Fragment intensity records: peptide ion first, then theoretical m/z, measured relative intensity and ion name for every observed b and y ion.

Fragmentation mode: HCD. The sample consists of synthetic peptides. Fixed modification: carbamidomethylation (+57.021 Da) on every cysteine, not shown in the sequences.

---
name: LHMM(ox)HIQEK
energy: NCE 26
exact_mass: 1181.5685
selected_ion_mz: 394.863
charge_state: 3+
mz_values: [147.113, 251.150, 259.153, 276.155, 327.682, 333.646, 382.191, 390.188, 401.200, 404.214, 454.217, 466.720, 517.298, 518.739, 529.226, 535.250, 654.357, 666.285, 779.369, 801.392, 932.433]
intensity_values: [0.32, 0.96, 0.09, 0.21, 0.30, 0.19, 0.11, 0.04, 0.15, 0.22, 0.22, 0.90, 0.58, 0.14, 0.11, 1.00, 0.42, 0.31, 0.04, 0.13, 0.04]
ion: ["y1", "b2", "y4^2", "y2", "y5^2", "b5^2", "b3", "b6^2", "y6^2", "y3", "b7^2", "y7^2", "y4", "b8^2", "b4", "y8^2", "y5", "b5", "b6", "y6", "y7"]

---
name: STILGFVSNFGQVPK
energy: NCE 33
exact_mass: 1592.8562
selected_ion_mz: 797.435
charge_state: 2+
mz_values: [147.113, 189.087, 244.166, 302.171, 343.234, 415.255, 471.293, 472.277, 528.314, 619.345, 646.854, 675.382, 718.413, 789.425, 876.457, 975.526, 1066.557, 1122.594, 1123.578, 1179.616, 1292.700, 1350.705, 1405.784]
intensity_values: [0.10, 0.22, 1.00, 0.46, 0.20, 0.08, 0.06, 0.08, 0.21, 0.06, 0.01, 0.14, 0.02, 0.16, 0.66, 0.47, 0.02, 0.27, 0.10, 0.90, 0.22, 0.01, 0.02]
ion: ["y1", "b2", "y2", "b3", "y3", "b4", "y4", "b5", "y5", "b6", "y12^2", "y6", "b7", "y7", "y8", "y9", "b10", "y10", "b11", "y11", "y12", "b13", "y13"]

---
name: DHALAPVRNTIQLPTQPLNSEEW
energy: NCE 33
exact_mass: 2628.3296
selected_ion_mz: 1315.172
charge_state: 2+
mz_values: [205.097, 253.093, 324.130, 334.140, 437.214, 508.251, 550.214, 594.828, 605.304, 658.857, 664.257, 704.373, 715.399, 763.926, 814.449, 860.474, 874.394, 878.479, 927.005, 974.517, 983.547, 1002.453, 1075.564, 1084.085, 1148.606, 1188.648, 1200.553, 1313.637, 1316.707, 1429.791, 1755.950]
intensity_values: [0.05, 0.55, 0.85, 0.05, 0.54, 0.60, 0.02, 0.02, 0.02, 0.23, 0.06, 0.04, 0.17, 0.03, 0.04, 0.05, 1.00, 0.10, 0.03, 0.04, 0.03, 0.05, 0.08, 0.02, 0.02, 0.13, 0.26, 0.03, 0.20, 0.43, 0.02]
ion: ["y1", "b2", "b3", "y2", "b4", "b5", "y4", "b11^2", "b6", "b12^2", "y5", "b7", "b13^2", "b14^2", "b15^2", "b8", "y7", "b16^2", "b17^2", "b9", "b18^2", "y8", "b10", "b20^2", "b21^2", "b11", "y10", "y11", "b12", "b13", "b16"]

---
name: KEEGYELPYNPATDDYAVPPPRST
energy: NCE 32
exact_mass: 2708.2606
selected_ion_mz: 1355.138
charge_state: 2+
mz_values: [258.145, 363.199, 387.187, 444.209, 460.251, 557.304, 607.272, 654.357, 736.315, 753.425, 824.462, 849.399, 946.452, 987.526, 1102.553, 1109.515, 1217.580, 1223.558, 1252.092, 1318.627, 1320.611, 1389.664, 1391.648, 1486.717, 1492.695, 1600.760, 1860.876]
intensity_values: [0.02, 0.01, 0.03, 0.01, 0.03, 0.09, 0.05, 1.00, 0.09, 0.04, 0.03, 0.29, 0.01, 0.08, 0.04, 0.03, 0.02, 0.05, 0.01, 0.01, 0.01, 0.01, 0.01, 0.05, 0.01, 0.01, 0.01]
ion: ["b2", "y3", "b3", "b4", "y4", "y5", "b5", "y6", "b6", "y7", "y8", "b7", "b8", "y9", "y10", "b9", "y11", "b10", "b22^2", "y12", "b11", "y13", "b12", "y14", "b13", "y15", "y17"]

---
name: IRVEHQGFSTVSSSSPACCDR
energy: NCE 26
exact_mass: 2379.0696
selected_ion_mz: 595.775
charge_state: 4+
mz_values: [175.119, 290.146, 305.607, 382.214, 389.652, 433.168, 447.902, 450.177, 484.259, 527.775, 578.299, 590.964, 610.207, 627.833, 635.362, 671.349, 681.244, 714.865, 758.381, 778.297, 801.897, 865.329, 885.942, 952.361]
intensity_values: [0.05, 0.02, 0.03, 0.05, 1.00, 0.18, 0.09, 0.09, 0.03, 0.03, 0.25, 0.03, 0.27, 0.34, 0.05, 0.26, 0.27, 0.09, 0.05, 0.96, 0.10, 0.14, 0.04, 0.05]
ion: ["y1", "y2", "y4^2", "b6^2", "y6^2", "y7^2", "b12^3", "y3", "b8^2", "b9^2", "b10^2", "b17^3", "y4", "b11^2", "b5", "b12^2", "y5", "b13^2", "b14^2", "y6", "b15^2", "y7", "b17^2", "y8"]

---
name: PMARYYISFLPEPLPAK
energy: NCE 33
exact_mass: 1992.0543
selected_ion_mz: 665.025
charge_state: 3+
mz_values: [147.113, 218.150, 263.173, 315.203, 376.221, 391.686, 448.228, 456.239, 491.744, 506.297, 525.340, 565.279, 654.382, 751.435, 782.365, 864.519, 895.449, 948.508, 982.482, 1011.587, 1129.550, 1242.634]
intensity_values: [0.18, 0.05, 0.03, 0.76, 0.22, 0.13, 0.08, 0.03, 0.23, 0.03, 0.69, 0.04, 0.08, 1.00, 0.15, 0.10, 0.15, 0.05, 0.26, 0.05, 0.37, 0.10]
ion: ["y1", "y2", "y5^2", "y3", "y7^2", "b6^2", "b7^2", "b4", "b8^2", "y9^2", "y5", "b9^2", "y6", "y7", "b6", "y8", "b7", "y16^2", "b8", "y9", "b9", "b10"]

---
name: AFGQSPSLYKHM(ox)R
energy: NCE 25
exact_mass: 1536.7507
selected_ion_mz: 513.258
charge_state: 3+
mz_values: [175.119, 219.113, 276.134, 322.154, 404.193, 459.213, 524.274, 567.790, 587.308, 631.819, 660.330, 733.864, 750.372, 1047.540]
intensity_values: [0.01, 0.12, 0.02, 0.01, 0.01, 0.03, 0.11, 0.23, 0.01, 0.06, 1.00, 0.06, 0.01, 0.02]
ion: ["y1", "b2", "b3", "y2", "b4", "y3", "y8^2", "y9^2", "y4", "y10^2", "y11^2", "y12^2", "y5", "y8"]

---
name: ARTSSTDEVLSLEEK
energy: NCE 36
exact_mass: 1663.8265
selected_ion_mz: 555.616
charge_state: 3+
mz_values: [147.113, 228.146, 276.155, 359.703, 360.170, 405.198, 416.225, 424.691, 503.257, 518.282, 604.305, 605.314, 718.398, 719.332, 817.467, 848.374, 946.509, 947.443]
intensity_values: [0.08, 0.04, 0.22, 0.01, 0.01, 0.13, 0.05, 0.01, 0.09, 0.18, 0.11, 0.61, 0.58, 0.63, 0.11, 1.00, 0.03, 0.21]
ion: ["y1", "b2", "y2", "y6^2", "b7^2", "y3", "b4", "b8^2", "b5", "y4", "b6", "y5", "y6", "b7", "y7", "b8", "y8", "b9"]

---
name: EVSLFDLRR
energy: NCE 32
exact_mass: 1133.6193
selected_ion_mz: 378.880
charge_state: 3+
mz_values: [175.119, 222.656, 229.118, 280.169, 353.703, 410.245, 444.304, 453.761, 503.296, 559.331, 706.399]
intensity_values: [0.43, 0.93, 0.02, 0.10, 0.58, 0.29, 0.05, 1.00, 0.03, 0.04, 0.04]
ion: ["y1", "y3^2", "b2", "y4^2", "y5^2", "y6^2", "y3", "y7^2", "y8^2", "y4", "y5"]